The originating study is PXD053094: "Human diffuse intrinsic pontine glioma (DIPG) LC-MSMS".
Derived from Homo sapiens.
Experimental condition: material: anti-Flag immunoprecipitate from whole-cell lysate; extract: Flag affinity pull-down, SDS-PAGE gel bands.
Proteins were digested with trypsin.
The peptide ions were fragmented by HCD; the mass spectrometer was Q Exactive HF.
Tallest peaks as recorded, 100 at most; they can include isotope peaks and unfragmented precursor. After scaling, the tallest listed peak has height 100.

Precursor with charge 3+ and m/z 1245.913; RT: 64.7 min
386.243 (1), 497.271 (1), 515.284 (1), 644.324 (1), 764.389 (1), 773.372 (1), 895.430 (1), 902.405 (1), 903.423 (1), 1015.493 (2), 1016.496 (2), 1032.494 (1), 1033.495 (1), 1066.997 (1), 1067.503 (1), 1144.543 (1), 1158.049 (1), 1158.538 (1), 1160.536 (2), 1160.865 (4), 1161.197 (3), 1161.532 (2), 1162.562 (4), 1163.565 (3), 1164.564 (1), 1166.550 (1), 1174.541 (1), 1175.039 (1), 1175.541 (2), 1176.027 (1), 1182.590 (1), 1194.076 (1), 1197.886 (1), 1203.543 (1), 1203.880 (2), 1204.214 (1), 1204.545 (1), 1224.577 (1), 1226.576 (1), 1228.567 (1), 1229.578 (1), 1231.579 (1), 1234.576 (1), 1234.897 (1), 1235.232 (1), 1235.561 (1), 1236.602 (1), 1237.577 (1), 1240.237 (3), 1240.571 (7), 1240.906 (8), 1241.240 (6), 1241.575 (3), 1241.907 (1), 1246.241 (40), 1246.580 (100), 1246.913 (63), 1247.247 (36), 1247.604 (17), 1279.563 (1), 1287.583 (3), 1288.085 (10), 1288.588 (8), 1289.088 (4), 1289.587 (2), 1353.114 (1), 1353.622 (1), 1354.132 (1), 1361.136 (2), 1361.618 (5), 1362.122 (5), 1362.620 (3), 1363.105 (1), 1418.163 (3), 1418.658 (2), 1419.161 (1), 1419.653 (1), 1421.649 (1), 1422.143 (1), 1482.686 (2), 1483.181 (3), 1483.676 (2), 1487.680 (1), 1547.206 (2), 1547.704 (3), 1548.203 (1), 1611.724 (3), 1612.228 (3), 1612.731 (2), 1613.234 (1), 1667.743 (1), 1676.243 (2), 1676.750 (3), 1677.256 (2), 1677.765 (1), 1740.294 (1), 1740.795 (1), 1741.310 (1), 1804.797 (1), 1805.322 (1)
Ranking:
1) KEKEEEELFPESERPEMLSEQEHMSISGSSAR | 0.99
Calculated mass: 3734.7040 Da; Explained intensity: 19%; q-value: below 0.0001; Protein: Poly(U)-binding-splicing factor PUF60 (PUF60, Q9UHX1); Residues the ladder does not order: K1-K3, P10-E11, S12-Q21, S25-R32
Fragment matches: b3 = 386.243 | b4-H2O = 497.271 | b4 = 515.284 | b5 = 644.324 | y8 = 764.389 | b6 = 773.372 | y9 = 895.430 | b7 = 902.405 | b8 = 1015.493 | b8 13C = 1016.496 | y10 = 1032.494 | y10 13C = 1033.495 | b9-H2O = 1144.543 | b9 = 1162.562 | b9 13C = 1163.565 | b9 13C2 = 1164.564 | y21++ = 1174.541 | y21++ 13C = 1175.039 | y21++ 13C2 = 1175.541 | prec-NH3+++ = 1240.237 | prec-NH3+++ 13C = 1240.571 | prec-NH3+++ 13C2 = 1240.906 | prec-NH3+++ 13C3 = 1241.240 | b21-NH3++ = 1279.563 | y23++ = 1287.583 | b21++ = 1288.085 | b21++ 13C = 1288.588 | b21++ 13C2 = 1289.088 | b21++ 13C3 = 1289.587 | y24++ = 1361.136 | y14-H2O = 1487.680